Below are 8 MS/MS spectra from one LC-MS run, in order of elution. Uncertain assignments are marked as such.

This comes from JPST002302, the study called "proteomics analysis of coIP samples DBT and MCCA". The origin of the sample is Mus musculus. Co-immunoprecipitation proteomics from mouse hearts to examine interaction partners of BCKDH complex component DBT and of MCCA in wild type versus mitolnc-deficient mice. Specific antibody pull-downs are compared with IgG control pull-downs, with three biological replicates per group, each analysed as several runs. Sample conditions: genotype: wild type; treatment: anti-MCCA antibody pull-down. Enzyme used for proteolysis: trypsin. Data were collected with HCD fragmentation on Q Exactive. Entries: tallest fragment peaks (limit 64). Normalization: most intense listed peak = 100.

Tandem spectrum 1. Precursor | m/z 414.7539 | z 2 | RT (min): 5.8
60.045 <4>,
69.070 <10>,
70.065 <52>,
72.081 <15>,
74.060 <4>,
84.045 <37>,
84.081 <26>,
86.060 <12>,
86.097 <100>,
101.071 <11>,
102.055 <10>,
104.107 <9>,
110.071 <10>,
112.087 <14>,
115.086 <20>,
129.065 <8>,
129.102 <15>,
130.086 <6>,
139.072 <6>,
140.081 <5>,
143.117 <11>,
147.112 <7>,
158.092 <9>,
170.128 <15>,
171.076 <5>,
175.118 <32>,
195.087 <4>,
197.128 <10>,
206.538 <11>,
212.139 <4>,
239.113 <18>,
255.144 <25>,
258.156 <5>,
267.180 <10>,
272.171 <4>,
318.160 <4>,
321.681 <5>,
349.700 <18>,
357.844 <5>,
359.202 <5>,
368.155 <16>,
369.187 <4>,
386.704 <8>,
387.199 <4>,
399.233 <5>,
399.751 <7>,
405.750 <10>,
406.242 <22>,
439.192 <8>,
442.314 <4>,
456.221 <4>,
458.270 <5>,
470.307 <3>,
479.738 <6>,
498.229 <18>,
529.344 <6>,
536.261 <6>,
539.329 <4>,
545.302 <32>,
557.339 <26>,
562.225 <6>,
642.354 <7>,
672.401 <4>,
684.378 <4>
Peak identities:
175.118,y1
272.171,y2
359.202,y3
458.270,y4
545.302,y5
470.307,b4
557.339,b5
158.092,y1-NH3
255.144,y2-NH3
349.700,y6-NH3++
267.180,b2-NH3
539.329,b5-H2O
442.314,a4
529.344,a5
405.750,parent-H2O++
406.242,parent-NH3++
258.156,internal R[Methyl]S
60.045,imm(S)
70.065,imm(P)
72.081,imm(V)
86.097,imm(L/I)
112.087,imm(R-NH3)
Proposed peptides:
  IR[Methyl]SVSPR 80%

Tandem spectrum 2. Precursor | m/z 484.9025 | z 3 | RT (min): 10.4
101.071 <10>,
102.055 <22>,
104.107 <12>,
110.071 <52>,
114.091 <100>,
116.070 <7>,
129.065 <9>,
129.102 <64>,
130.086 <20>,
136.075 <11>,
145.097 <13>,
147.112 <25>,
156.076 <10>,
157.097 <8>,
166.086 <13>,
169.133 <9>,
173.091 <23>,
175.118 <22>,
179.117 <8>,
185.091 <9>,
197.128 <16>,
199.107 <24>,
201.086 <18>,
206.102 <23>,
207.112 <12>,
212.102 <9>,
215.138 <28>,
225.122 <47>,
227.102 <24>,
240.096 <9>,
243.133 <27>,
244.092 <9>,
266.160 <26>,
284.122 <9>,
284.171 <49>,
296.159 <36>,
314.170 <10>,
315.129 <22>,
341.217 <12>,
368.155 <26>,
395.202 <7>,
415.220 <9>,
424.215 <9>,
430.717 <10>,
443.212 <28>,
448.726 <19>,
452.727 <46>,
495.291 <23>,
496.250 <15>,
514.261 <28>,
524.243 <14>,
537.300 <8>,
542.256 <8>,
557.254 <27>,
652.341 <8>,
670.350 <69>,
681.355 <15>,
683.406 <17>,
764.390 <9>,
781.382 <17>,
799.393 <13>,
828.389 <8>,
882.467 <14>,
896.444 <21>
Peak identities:
147.112,y1
284.171,y2
207.112,y3++
514.261,y4
670.350,y6
799.393,y7
896.444,y8
448.726,y8++
243.133,b2
314.170,b3
443.212,b4
557.254,b5
129.102,y1-H2O
130.086,y1-NH3
266.160,y2-H2O
395.202,y3-H2O
496.250,y4-H2O
652.341,y6-H2O
781.382,y7-H2O
225.122,b2-H2O
296.159,b3-H2O
114.091,a1
215.138,a2
415.220,a4
145.097,internal TA-CO
157.097,internal GV
173.091,internal TA
199.107,internal PE-CO
201.086,internal AE
212.102,internal NP
227.102,internal PE
244.092,internal EN
284.122,internal PEG
315.129,internal AEN
368.155,internal TEH
102.055,imm(E)
110.071,imm(H)
Proposed peptides:
  [Acetyl]-VTAENPEGVTEHK 90%
Matched intensity: 73%
Order not shown by the fragments: V1-T2, G8-V9

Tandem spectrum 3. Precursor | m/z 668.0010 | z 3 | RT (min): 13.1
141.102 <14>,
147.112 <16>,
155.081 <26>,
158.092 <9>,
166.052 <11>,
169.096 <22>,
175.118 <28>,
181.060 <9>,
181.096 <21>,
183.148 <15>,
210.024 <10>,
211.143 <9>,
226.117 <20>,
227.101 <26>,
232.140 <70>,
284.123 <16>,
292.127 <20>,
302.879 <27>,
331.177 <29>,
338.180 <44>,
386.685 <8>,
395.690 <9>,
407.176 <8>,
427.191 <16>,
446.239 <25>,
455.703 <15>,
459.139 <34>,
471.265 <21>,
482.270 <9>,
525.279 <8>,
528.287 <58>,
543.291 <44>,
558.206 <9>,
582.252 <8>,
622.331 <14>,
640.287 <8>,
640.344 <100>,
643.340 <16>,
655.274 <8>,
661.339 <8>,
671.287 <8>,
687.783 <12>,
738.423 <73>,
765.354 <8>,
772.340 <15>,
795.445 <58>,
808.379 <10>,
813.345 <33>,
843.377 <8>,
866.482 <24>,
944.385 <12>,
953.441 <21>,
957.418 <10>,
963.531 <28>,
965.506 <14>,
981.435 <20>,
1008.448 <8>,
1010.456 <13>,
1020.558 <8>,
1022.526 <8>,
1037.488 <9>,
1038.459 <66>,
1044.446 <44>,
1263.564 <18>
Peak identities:
147.112,y1
446.239,y3
543.291,y4
640.344,y5
965.506,y8
1022.526,y9
661.339,b6
331.177,b6++
808.379,b7
1037.488,b10
1263.564,b12
525.279,y4-H2O
643.340,b6-H2O
395.690,b7-H2O++
284.123,internal GPE
Proposed peptides:
  KTQTTTM[Oxidation]ATGPEVPPP[Oxidation]WK 45%
  KTQTTTM[Oxidation]ATGPEVPPPW[Oxidation]K 30%

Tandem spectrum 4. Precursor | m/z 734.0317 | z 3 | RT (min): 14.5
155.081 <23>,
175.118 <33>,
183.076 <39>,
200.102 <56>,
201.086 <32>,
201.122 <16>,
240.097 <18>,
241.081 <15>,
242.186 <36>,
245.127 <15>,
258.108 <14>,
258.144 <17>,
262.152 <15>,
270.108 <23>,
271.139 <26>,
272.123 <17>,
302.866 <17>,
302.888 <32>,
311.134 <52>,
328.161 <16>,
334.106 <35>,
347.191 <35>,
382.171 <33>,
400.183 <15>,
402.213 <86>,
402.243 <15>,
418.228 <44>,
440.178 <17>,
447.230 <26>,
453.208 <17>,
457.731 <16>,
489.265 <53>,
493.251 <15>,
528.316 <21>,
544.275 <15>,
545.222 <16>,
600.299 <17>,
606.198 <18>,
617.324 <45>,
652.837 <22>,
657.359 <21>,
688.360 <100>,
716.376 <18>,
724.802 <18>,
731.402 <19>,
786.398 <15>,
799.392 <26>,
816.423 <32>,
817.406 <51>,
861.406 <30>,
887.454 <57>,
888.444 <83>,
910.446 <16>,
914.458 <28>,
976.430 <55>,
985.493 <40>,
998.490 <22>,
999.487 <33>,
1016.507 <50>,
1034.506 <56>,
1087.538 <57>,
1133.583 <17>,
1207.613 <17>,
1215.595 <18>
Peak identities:
347.191,y3
418.228,y4
489.265,y5
617.324,y6
688.360,y7
817.406,y8
888.444,y9
1016.507,y10
1087.538,y11
544.275,y11++
1215.595,y12
242.186,b2
528.316,b5
657.359,b6
786.398,b7
914.458,b8
457.731,b8++
985.493,b9
493.251,b9++
258.144,y2-H2O
600.299,y6-NH3
799.392,y8-H2O
998.490,y10-H2O
183.076,internal AE-H2O
200.102,internal QA
201.086,internal AE
240.097,internal EQ-H2O
258.108,internal EQ
271.139,internal AQA
272.123,internal AQ[Deamidated]A
328.161,internal QAQ
400.183,internal AQAQ[Deamidated]
Proposed peptides:
  LKQSAEEQAQAQAQ[Deamidated]AQAAAEK 60%
  LKQSAEEQAQAQ[Deamidated]AQAQAAAEK 35%

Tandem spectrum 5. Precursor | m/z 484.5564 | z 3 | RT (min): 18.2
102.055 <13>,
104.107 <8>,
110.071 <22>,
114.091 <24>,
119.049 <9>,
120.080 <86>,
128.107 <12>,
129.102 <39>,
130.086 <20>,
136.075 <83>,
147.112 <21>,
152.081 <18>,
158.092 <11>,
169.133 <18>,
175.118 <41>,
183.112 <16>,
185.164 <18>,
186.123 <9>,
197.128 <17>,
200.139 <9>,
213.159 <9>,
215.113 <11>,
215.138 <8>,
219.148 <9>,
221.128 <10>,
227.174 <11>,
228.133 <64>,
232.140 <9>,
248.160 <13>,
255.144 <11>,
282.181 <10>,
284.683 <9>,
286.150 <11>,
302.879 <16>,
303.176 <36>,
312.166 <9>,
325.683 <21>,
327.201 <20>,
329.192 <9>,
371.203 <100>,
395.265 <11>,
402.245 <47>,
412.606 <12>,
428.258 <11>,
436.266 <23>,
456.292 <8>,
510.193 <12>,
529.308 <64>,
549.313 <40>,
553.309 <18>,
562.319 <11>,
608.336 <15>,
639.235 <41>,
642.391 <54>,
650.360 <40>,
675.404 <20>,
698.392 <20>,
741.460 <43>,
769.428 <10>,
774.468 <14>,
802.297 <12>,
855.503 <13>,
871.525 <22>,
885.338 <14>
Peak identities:
175.118,y1
232.140,y2
303.176,y3
402.245,y4
549.313,y5
650.360,y6
325.683,y6++
510.193,b5
639.235,b6
802.297,b7
158.092,y1-NH3
215.113,y2-NH3
286.150,y3-NH3
885.338,b8-H2O
152.081,a1
228.133,internal VAG
102.055,imm(E)
110.071,imm(H)
120.080,imm(F)
136.075,imm(Y)
Proposed peptides:
  [Acetyl]-HSDAGEYTFVAGR 65%

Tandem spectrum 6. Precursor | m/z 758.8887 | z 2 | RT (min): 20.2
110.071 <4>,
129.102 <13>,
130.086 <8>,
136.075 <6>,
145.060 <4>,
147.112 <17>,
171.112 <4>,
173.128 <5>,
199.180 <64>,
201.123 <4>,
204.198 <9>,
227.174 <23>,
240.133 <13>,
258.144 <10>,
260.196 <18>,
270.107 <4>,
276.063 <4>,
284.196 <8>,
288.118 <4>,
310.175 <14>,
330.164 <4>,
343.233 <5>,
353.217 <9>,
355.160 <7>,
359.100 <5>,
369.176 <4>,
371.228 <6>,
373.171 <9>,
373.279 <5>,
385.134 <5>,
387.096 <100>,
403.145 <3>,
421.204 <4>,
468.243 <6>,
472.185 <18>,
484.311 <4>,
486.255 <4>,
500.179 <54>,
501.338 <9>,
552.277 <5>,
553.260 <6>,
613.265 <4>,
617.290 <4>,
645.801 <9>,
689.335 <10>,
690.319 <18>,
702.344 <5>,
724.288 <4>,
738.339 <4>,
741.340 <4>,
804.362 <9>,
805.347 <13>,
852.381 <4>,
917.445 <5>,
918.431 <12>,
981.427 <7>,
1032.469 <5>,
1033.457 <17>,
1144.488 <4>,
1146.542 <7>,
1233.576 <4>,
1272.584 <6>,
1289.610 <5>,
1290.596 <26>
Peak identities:
147.112,y1
310.175,y2
553.260,y4
690.319,y5
805.347,y6
918.431,y7
1033.457,y8
1146.542,y9
1233.576,y10
617.290,y10++
1290.596,y11
645.801,y11++
702.344,y12++
227.174,b2
284.196,b3
371.228,b4
484.311,b5
129.102,y1-H2O
130.086,y1-NH3
421.204,y3-H2O
1272.584,y11-H2O
353.217,b4-H2O
199.180,a2
343.233,a4
145.060,internal GS
171.112,internal LG
173.128,internal SL-CO
201.123,internal SL
240.133,internal LGS-H2O
258.144,internal LGS
373.171,internal GSLD
110.071,imm(H)
136.075,imm(Y)
Proposed peptides:
  LLGSLDIDHNQ[Deamidated]YK 55%
  LLGSLDIDHN[Deamidated]QYK 40%

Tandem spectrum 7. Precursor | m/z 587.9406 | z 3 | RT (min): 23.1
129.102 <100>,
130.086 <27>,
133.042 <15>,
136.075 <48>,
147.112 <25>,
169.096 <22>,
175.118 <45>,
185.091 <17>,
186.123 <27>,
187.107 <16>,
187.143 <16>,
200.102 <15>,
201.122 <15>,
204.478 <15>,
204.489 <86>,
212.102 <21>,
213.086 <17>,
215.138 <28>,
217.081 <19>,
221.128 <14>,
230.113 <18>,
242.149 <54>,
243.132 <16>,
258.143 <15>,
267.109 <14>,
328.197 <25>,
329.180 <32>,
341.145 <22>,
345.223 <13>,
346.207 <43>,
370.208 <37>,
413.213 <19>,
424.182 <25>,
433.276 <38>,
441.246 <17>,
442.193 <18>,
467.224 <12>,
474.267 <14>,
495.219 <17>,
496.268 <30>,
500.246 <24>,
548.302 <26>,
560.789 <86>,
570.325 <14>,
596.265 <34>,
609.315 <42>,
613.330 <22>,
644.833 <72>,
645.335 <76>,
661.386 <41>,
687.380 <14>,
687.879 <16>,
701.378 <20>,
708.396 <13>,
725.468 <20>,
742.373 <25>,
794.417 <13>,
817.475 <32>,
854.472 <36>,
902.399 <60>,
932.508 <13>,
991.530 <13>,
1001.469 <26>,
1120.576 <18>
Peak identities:
147.112,y1
413.213,y3
500.246,y4
613.330,y5
742.373,y6
902.399,y7
1001.469,y8
213.086,b2
341.145,b3
442.193,b4
129.102,y1-H2O
130.086,y1-NH3
258.143,y2-H2O
424.182,b4-H2O
495.219,b5-H2O
596.265,b6-H2O
185.091,a2
467.224,internal ELSH
133.042,imm(C(cam))
Proposed peptides:
  [Delta:H(2)C(2)]-EGQTATFVC[Carbamidomethyl]ELSHEK 90%
Matched intensity: 29%
Order not shown by the fragments: E1-G2, A5-F7, H13-E14

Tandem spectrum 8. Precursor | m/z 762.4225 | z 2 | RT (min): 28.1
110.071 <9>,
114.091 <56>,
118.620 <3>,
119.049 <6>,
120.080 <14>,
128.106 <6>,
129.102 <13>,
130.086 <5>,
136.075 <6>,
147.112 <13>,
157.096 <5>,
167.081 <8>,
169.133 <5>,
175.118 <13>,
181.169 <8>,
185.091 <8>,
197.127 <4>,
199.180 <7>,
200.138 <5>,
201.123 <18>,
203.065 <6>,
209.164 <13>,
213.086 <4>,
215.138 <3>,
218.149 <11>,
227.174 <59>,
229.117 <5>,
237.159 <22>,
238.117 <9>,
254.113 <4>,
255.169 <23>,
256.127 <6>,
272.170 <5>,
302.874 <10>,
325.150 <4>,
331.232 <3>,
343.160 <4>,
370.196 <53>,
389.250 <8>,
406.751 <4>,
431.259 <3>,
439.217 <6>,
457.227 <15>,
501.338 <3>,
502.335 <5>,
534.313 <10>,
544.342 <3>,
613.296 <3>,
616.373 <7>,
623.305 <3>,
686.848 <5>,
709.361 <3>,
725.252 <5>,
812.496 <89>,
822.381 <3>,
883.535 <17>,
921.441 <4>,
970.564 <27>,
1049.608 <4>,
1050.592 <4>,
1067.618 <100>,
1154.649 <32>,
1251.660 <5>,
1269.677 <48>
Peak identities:
175.118,y1
389.250,y3
502.335,y4
616.373,y5
812.496,y7
406.751,y7++
883.535,y8
970.564,y9
1067.618,y10
534.313,y10++
1154.649,y11
1269.677,y12
255.169,b2
370.196,b3
457.227,b4
1049.608,y10-H2O
1050.592,y10-NH3
1251.660,y12-H2O
237.159,b2-H2O
439.217,b4-H2O
623.305,b6-H2O
114.091,a1
227.174,a2
157.096,internal SP-CO
167.081,internal SP-H2O
169.133,internal PV-CO
185.091,internal SP
197.127,internal PV
201.123,internal LD-CO
203.065,internal DS
215.138,internal LT
229.117,internal LD
238.117,internal PSA-H2O
256.127,internal PSA
343.160,internal SPSA
Proposed peptides:
  [Acetyl]-VLDSPSAPVNLTIR 80%